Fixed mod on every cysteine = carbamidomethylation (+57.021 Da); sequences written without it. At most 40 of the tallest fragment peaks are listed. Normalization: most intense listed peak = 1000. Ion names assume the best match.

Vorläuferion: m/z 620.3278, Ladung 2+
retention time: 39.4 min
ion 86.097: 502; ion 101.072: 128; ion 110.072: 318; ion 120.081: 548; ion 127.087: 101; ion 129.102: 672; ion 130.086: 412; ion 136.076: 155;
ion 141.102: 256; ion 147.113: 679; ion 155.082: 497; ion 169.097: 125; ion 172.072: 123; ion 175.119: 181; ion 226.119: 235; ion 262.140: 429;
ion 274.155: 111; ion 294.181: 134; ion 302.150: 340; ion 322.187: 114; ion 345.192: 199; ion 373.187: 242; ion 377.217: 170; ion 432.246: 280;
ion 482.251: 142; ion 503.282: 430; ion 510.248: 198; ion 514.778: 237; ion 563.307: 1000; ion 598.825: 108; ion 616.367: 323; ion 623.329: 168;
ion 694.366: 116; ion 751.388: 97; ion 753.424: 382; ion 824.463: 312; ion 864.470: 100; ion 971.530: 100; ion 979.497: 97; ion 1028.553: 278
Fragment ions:
- imm(L/I), 86.097
- imm(H), 110.072
- imm(F), 120.081
- int. PG-CO, 127.087
- y1-H2O, 129.102
- y1-NH3, 130.086
- y1, 147.113
- int. PG, 155.082
- y2, 262.140
- int. PGF, 302.150
- int. AHL, 322.187
- int. PGFA, 373.187
- y7++, 377.217
- y4, 432.246
- y5, 503.282
- int. PGFAH, 510.248
- y10++, 514.778
- y11++, 563.307
- y6, 616.367
- int. PGFAHL, 623.329
- y7, 753.424
- y8, 824.463
- y9, 971.530
- y10, 1028.553
First choice: (carb)-APGFAHLAGLDK, confident
Elemental formula: C56H86N16O16
Calculated monoisotopic mass: 1238.6408 Da
Error: +0.2 ppm
Intensity explained: 79%
Neutral mass: 1238.641 Da
Order not shown by the fragments: G9-L10

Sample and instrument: Sample: Homo sapiens. The sample: material: lung tissue; clinical group: lung squamous cell carcinoma tumor; method: label-free LC-MS/MS, Q Exactive, basic reversed-phase fractionation; fraction: bRPLC fraction 11. Proteins were cut into peptides with trypsin. Spectra were acquired by HCD fragmentation.